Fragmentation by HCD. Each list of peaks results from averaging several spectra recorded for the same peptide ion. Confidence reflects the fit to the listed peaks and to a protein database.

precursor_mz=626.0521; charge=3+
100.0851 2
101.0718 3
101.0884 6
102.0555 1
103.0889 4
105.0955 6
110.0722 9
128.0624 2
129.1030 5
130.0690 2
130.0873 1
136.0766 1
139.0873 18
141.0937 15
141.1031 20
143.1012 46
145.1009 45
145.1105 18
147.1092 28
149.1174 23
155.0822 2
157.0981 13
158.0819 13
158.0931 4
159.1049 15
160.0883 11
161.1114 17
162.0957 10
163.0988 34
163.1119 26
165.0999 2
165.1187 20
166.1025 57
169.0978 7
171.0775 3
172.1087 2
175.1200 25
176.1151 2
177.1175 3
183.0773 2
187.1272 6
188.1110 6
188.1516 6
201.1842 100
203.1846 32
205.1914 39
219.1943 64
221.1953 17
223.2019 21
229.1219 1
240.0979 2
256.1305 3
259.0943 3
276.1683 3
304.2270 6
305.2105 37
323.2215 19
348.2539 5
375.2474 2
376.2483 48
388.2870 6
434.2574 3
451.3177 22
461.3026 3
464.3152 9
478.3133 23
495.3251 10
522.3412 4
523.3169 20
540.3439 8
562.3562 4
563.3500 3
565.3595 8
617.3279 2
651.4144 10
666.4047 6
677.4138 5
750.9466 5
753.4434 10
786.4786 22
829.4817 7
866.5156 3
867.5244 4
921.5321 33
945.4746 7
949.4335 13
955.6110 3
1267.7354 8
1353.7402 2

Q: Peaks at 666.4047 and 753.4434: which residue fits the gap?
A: Observed 87.0387, residue mass 87.0320, matched to serine (S).

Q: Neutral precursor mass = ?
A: Using (m/z − 1.00728) × 3, the mass is 1875.134 Da.

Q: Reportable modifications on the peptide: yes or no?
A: Yes, this peptide carries an iTRAQ 8-plex tag on the N-terminus, an iTRAQ 8-plex tag on K3 and an iTRAQ 8-plex tag on K9.

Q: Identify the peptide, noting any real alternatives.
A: (itraq8)-AFK(itraq8)PASTNK(itraq8) - confident

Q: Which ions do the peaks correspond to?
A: cleaved tag (305.2105), a1 (348.2539), b1 (376.2483), y1 (451.3177), b3(2+) (478.3133), a2 (495.3251), b2 (523.3169), b5(2+) (562.3562), y2 (565.3595), y3 (666.4047), y7(2+) (677.4138), y8(2+) (750.9466), y4 (753.4434), y6 (921.5321), b3 (955.6110)

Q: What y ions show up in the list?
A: y1, y2, y3, y4, y6, y7 and y8.